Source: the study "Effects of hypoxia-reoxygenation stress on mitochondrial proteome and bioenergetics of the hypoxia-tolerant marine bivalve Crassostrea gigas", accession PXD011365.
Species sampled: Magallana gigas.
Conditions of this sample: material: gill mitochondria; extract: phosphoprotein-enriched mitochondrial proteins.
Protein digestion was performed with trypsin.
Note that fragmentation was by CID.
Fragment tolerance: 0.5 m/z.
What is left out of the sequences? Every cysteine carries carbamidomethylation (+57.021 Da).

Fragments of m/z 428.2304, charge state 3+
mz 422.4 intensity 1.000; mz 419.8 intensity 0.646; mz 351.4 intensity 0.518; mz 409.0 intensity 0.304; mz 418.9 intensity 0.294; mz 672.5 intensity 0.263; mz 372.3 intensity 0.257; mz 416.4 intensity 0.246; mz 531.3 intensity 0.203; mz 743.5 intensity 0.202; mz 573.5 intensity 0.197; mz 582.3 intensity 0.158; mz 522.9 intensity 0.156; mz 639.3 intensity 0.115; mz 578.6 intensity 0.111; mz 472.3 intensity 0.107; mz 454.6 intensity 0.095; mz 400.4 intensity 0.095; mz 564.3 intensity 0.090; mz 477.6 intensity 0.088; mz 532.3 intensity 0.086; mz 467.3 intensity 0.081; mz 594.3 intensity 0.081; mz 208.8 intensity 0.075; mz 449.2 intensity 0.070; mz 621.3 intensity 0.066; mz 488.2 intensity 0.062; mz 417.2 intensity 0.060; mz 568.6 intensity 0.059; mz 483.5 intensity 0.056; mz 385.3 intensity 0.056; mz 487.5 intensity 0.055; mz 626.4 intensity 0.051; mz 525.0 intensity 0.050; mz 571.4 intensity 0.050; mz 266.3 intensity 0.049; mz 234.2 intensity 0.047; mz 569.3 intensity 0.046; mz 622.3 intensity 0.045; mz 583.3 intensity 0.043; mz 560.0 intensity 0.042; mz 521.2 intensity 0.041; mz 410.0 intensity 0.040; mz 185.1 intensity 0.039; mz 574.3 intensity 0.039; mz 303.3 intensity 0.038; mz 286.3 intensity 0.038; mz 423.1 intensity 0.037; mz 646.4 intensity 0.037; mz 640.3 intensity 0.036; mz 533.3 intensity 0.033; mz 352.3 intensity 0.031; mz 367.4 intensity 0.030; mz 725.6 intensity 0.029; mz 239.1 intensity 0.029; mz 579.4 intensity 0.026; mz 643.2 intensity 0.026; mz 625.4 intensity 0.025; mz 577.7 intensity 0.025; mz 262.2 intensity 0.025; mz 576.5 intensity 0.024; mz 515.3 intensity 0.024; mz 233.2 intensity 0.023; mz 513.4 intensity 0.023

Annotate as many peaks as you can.
y(2) +RK = 303.3, y(3) +I = 416.4, y(4) +D = 531.3, y(6)++ +GL = 351.4, y(7)++ +D = 409.0, y(9)++ +LD = 522.9, y(10)++ +T = 573.5, b(2) +HT = 239.1, b(4) +LD = 467.3, b(5) +D = 582.3, b(6) +G = 639.3, y(2)-NH3 = 286.3, y(4)-H2O = 513.4, b(4)-H2O = 449.2, b(5)-H2O or y(10)-H2O++ = 564.3, prec-H2O+++ = 422.4, y(4) isotope = 532.3, b(5) isotope = 583.3, b(6) isotope = 640.3

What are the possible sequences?
HTLDDGLDIRK 0.99

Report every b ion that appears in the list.
b2, b4, b5 and b6.